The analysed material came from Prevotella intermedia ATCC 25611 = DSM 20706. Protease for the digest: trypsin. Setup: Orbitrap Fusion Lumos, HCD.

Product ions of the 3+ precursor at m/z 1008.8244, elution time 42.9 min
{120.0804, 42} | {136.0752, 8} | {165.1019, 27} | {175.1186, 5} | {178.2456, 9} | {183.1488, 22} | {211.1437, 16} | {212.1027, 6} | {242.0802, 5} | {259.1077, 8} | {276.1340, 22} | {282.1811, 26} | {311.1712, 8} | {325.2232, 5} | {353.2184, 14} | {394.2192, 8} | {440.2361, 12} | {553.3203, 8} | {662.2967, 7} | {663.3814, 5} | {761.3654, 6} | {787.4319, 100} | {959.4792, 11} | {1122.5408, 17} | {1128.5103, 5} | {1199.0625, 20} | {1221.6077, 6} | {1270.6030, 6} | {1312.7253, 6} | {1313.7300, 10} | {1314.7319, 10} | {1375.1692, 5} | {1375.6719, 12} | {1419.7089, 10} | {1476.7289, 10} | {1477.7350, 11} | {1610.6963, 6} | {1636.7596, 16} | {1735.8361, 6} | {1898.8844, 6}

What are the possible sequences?
FQPIAAPNVGMYVC(+57.02)GPTVYGDPHLGHAR
Estimated probability: 99%

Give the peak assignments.
120.0804: imm(F), 136.0752: imm(Y), 175.1186: y1, 183.1488: int(PI-CO), 211.1437: int(PI), 212.1027: int(PN), 259.1077: b2-NH3, 276.1340: b2, 282.1811: int(PIA), 311.1712: int(PNV), 353.2184: int(PIAA), 394.2192: y7++, 440.2361: y4, 553.3203: y5, 662.2967: int(PNVGMY), 787.4319: y7, 959.4792: y9, 1122.5408: y10, 1199.0625: y22++, 1221.6077: y11, 1375.1692: y26++, 1375.6719: y26++ 13C, 1419.7089: y13, 1476.7289: y14, 1477.7350: y14 13C, 1636.7596: y15, 1735.8361: y16, 1898.8844: y17

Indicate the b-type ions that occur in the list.
b2.

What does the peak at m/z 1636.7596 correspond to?
Identity of m/z 1636.7596: y15 - the last 15 residues (CGPTVYGDPHLGHAR), charge 1+.

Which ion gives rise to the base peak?
Peak m/z 787.4319 -> y7: the last 7 residues (PHLGHAR), charge 1+.

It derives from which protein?
Cysteine--tRNA ligase (cysS, A0A2D3LIE1), residues 17 to 44.